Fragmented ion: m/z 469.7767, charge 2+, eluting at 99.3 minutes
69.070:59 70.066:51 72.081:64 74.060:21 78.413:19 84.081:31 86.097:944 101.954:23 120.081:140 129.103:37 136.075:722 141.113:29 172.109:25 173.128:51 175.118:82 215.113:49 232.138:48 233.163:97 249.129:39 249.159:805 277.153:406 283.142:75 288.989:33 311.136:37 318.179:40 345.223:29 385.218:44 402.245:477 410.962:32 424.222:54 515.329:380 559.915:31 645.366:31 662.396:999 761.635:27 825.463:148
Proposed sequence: IYFIGLGR
Confidence in the match: 0.99
Close rivals: none in contention
Formula: C46H71N11O10
Calculated mass: 937.5385 Da
Bond coverage: 7 of 7
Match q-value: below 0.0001
Source protein: Probable cytosol aminopeptidase (pepA, A0ABN3ZFQ5)
Species: Bacillus atrophaeus
Peak assignments: 86.097: imm. L/I, 120.081: imm. F, 136.075: imm. Y, 175.118: y1, 215.113: y2-NH3, 232.138: y2, 249.159: a2, 277.153: b2, 283.142: internal YF-CO, 311.136: internal YF, 318.179: internal FIG, 345.223: y3, 385.218: y4-NH3, 402.245: y4, 424.222: b3, 515.329: y5, 645.366: y6-NH3, 662.396: y6, 825.463: y7

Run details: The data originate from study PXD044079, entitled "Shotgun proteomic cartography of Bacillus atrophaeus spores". Species sampled: Bacillus atrophaeus ATCC 9372. Digestion was done with trypsin. Mass spectrometer used: Q Exactive HF.